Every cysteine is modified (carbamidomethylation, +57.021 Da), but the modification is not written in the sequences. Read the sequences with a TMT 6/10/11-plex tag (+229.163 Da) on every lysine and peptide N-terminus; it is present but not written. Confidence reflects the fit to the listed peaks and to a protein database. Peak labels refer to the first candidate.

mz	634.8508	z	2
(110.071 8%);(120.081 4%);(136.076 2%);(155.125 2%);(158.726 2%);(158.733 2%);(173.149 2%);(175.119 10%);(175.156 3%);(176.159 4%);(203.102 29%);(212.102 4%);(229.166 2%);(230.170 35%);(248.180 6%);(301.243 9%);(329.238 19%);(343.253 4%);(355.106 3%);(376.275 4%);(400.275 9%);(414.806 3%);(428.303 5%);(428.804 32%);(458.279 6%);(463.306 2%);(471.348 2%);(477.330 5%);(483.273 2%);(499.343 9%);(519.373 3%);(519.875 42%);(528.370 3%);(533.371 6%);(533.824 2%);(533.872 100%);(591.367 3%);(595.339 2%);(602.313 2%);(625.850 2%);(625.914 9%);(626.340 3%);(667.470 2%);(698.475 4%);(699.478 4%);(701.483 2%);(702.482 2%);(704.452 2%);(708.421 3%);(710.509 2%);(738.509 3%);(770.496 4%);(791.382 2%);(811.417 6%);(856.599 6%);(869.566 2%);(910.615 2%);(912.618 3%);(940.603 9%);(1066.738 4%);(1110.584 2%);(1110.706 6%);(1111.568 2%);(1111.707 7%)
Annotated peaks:
175.12: y1+
811.42: y6+
343.25: b1+
458.28: b2+
595.34: b3+
708.42: b4+
483.27: b6++
625.85: precursor-H2O++
626.34: precursor-NH3++
110.07: Imm-H
230.17: intact tag
Peptide: LDHLWAER 0.90
PTMs: only the fixed ones; Molecular formula: C55[13C]4H90N15[15N]O15; Precursor mass error: -0.4 ppm; Intensity explained: 17%; Cleavages seen: 6 of 7; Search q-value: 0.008; Measured neutral mass: 1267.687 Da

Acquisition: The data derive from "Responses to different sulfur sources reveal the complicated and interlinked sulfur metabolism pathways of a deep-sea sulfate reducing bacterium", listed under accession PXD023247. The sample was sourced from Oceanidesulfovibrio marinus. Recorded for this sample: run type: fraction series; strain: CS1; material: cells. Proteolysis was carried out with trypsin. Precursors were fragmented using HCD; instrument: Q Exactive Plus.